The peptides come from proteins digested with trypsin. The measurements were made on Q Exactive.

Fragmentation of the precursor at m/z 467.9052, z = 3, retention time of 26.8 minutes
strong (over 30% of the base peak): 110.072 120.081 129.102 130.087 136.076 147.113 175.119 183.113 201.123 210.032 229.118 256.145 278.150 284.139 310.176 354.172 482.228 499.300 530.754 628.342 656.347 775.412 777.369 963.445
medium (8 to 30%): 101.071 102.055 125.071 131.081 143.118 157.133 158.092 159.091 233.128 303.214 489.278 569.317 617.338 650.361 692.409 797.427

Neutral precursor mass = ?
The expression (m/z − 1.00728) × 3 evaluates to 1400.694 Da.

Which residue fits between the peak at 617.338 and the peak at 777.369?
Gap of 160.031 observed, consistent with residue mass 160.031 for cysteine (C) with carbamidomethylation.

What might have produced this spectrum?
EVIPWC(+57.02)QGEKR [0.99]

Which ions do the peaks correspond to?
- y1, 175.119
- y2, 303.214
- y4, 489.278
- y5, 617.338
- y6, 777.369
- y7, 963.445
- y7++, 482.228
- y8++, 530.754
- y8+++, 354.172
- b2, 229.118
- y1-NH3, 158.092
- a1, 102.055
- a2, 201.123
- Imm-Q, 101.071
- Imm-W, 159.091